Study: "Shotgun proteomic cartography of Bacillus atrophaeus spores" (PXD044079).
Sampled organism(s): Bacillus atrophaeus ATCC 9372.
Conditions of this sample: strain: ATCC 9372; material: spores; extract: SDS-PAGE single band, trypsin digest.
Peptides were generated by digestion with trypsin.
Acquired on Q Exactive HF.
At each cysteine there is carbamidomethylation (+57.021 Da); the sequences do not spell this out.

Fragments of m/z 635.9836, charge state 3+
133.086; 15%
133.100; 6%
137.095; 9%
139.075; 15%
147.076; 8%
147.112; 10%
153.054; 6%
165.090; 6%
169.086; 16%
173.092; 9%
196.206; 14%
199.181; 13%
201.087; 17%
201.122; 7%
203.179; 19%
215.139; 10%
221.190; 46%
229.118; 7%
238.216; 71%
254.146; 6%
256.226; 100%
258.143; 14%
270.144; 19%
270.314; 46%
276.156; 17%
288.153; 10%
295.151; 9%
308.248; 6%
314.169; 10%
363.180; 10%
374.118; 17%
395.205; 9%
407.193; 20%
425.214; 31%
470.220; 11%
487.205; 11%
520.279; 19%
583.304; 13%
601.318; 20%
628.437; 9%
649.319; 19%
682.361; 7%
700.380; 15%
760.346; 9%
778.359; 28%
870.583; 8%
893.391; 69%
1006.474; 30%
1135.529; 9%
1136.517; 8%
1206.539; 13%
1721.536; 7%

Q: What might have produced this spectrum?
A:
1) SSLIEAVAELDEELMEK [secure, 99%]

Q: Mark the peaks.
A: a2+ 147.08, y1+ 147.11, y2-H2O+ 258.14, b3-H2O+ 270.14, y2+ 276.16, b3+ 288.15, internal IEA 314.17, internal DEE 374.12, y3+ 407.19, internal ELDE 487.21, y4+ 520.28, b6-H2O+ 583.30, b6+ 601.32, y5+ 649.32, b7+ 700.38, y6-H2O+ 760.35, y6+ 778.36, y7+ 893.39, y8+ 1006.47, y9+ 1135.53, y10+ 1206.54